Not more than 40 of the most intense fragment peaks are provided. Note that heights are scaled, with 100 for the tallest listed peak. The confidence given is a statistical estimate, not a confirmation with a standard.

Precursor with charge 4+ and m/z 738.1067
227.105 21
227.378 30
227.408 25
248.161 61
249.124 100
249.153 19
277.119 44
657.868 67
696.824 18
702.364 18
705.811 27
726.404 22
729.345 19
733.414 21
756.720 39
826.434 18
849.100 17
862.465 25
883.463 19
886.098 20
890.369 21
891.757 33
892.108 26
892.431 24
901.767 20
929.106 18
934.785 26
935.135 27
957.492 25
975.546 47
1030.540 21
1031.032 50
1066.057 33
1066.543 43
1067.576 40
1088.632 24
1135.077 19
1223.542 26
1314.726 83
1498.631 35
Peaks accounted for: 227.105 internal-PE, 248.161 y(2)+, 249.124 a(2)+, 277.119 b(2)+, 657.868 y(11)++, 726.404 y(12)++, 733.414 y(6)+, 756.720 y(19)+++, 862.465 y(7)+, 883.463 y(15)++, 890.369 b(7)+, 934.785 y(23)+++, 975.546 y(8)+, 1088.632 y(9)+, 1314.726 y(11)+, 1498.631 b(12)+
Top candidate: FEEEFHAFFDAQHPEILETIRDTK
Assignment confidence: 99%
Not ruled out: n/a
Molecular formula: C135H193N33O42 | Intensity explained: 52% | Bond coverage: 12 of 23 | Protein match: ATP synthase subunit alpha (atpA, Q04HT7) | Position in protein: 456-479 | Taxon: Streptococcus pneumoniae | Measured neutral mass: 2948.398 Da

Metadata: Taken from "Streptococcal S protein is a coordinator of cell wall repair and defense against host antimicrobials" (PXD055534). The biological material was derived from Streptococcus pneumoniae D39. The sample: strain: D39; material: cell lysate; medium: C+Y medium; time: exponential phase (OD600 0.2); extract: GFP-Trap pull-down. Enzyme used for proteolysis: trypsin. Measured on Orbitrap Exploris 480.